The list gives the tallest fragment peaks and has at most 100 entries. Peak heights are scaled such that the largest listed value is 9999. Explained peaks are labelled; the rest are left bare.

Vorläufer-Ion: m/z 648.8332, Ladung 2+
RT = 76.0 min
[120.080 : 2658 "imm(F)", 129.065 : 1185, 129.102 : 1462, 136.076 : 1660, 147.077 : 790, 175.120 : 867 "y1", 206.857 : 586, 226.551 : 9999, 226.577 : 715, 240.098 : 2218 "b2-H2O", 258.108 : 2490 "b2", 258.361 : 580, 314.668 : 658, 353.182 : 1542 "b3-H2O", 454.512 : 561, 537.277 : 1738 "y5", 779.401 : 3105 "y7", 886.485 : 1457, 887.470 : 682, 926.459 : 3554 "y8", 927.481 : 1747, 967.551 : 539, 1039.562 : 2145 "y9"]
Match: EQLFELGTGFR
ID confidence: 0.99
Modifications: none
Calculated monoisotopic mass: 1295.6510 Da
Cleavages seen: 5 of 10
From protein: Phosphoglycerate mutase-like protein (FOMPIDRAFT_1046469, S8G0X2)
Protein positions: 193-203

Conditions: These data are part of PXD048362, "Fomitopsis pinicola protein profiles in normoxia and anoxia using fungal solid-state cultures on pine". The sample was taken from Fomitopsis pinicola. The digesting enzyme was trypsin. Note that the instrument was Orbitrap Exploris 480.